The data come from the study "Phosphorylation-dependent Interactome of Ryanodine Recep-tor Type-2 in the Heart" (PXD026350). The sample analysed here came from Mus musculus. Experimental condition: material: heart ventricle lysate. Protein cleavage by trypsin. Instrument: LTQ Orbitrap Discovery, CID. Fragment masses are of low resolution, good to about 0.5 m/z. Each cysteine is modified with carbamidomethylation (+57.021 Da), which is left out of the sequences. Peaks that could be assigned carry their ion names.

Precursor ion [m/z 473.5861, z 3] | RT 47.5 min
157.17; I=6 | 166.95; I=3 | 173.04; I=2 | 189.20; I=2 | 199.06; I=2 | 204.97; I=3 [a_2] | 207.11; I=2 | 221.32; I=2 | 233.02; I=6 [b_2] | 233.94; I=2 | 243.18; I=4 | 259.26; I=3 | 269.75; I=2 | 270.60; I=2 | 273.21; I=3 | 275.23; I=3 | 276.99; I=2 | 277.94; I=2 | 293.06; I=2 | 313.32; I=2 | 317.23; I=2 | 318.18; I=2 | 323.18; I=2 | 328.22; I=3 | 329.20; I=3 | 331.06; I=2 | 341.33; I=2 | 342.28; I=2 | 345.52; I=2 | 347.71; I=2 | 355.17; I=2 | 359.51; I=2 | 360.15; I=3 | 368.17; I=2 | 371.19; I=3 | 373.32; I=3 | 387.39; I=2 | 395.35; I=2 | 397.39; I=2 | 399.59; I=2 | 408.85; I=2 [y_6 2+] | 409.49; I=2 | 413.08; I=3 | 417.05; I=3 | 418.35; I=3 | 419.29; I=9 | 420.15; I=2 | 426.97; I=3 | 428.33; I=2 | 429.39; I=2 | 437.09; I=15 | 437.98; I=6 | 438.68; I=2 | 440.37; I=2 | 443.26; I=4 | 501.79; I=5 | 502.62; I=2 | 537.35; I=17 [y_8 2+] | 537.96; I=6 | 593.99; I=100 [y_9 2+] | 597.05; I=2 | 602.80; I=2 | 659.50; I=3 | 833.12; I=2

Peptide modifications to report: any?
No, none to report.

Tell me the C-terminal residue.
It is arginine (R).

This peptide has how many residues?
Residues: 11.

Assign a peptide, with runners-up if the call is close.
TMLAWGWRIER, probability 99%

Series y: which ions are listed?
y6, y8 and y9.

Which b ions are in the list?
b2.

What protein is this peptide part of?
Ryanodine receptor 2 (Ryr2, E9Q401), residues 2780 to 2790.